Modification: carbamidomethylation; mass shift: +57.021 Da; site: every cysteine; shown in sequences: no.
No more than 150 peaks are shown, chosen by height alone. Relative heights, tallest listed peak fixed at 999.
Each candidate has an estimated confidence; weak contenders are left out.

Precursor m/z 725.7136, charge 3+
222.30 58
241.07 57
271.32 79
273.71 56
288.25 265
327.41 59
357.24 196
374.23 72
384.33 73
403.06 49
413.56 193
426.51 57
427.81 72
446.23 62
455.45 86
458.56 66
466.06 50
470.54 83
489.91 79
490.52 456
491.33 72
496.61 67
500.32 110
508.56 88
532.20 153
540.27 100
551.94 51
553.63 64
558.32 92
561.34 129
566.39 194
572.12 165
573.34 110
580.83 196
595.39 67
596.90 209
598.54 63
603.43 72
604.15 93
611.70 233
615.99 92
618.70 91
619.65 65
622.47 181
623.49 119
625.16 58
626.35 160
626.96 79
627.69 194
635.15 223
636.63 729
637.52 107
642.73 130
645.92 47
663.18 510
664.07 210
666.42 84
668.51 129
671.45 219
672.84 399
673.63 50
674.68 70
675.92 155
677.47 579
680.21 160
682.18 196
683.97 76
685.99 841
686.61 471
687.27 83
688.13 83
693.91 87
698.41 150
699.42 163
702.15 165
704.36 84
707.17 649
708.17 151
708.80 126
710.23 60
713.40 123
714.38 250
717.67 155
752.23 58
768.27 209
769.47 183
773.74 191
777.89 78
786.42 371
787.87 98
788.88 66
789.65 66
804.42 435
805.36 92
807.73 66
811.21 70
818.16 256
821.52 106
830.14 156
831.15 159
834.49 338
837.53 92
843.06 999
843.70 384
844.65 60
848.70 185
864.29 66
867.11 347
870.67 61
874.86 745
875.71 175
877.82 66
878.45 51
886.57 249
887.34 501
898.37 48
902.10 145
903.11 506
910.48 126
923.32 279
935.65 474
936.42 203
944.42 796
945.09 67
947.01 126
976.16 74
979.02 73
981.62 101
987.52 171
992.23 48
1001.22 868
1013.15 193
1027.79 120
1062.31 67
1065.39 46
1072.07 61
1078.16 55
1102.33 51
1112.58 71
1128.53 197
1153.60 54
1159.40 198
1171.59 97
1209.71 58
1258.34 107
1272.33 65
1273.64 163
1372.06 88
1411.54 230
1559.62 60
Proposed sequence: LSEIDKEQSELVSNLSDLR, secure
Mods: none
Error: +5.7 ppm
Matched intensity: 28%
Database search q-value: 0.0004
Protein's organism: Trichococcus patagoniensis
Precursor neutral mass: 2174.119 Da
Order not shown by the fragments: L1-I4, K6-E10, S13-N14
Explained peaks:
  1001.22 b18²⁺
  944.42 b17²⁺
  636.63 b11²⁺
  677.47 b12-H2O²⁺
  887.34 b16²⁺
  935.65 b17-H2O²⁺
  686.61 b12²⁺
  490.52 y4
  804.42 y7
  843.70 b15²⁺
  867.11 y15²⁺
  834.49 b15-H2O²⁺
  288.25 y2
  1159.40 b10
  699.42 y6-H2O
  540.27 b5-H2O or y14³⁺
  558.32 b5
  805.36 y7 isotope
  491.33 y4 isotope
  603.43 y5

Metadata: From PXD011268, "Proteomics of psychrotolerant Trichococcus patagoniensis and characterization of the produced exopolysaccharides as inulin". The sample comes from Trichococcus patagoniensis. Sample details: strain: DSM 18806T; material: cells; treatment: growth at 30 °C; extract: French press lysate, in-gel tryptic digest; fraction: gel slice a. Proteins were digested with trypsin. Acquired on LTQ Orbitrap with CID. Fragment masses are of low resolution, good to about 0.5 m/z.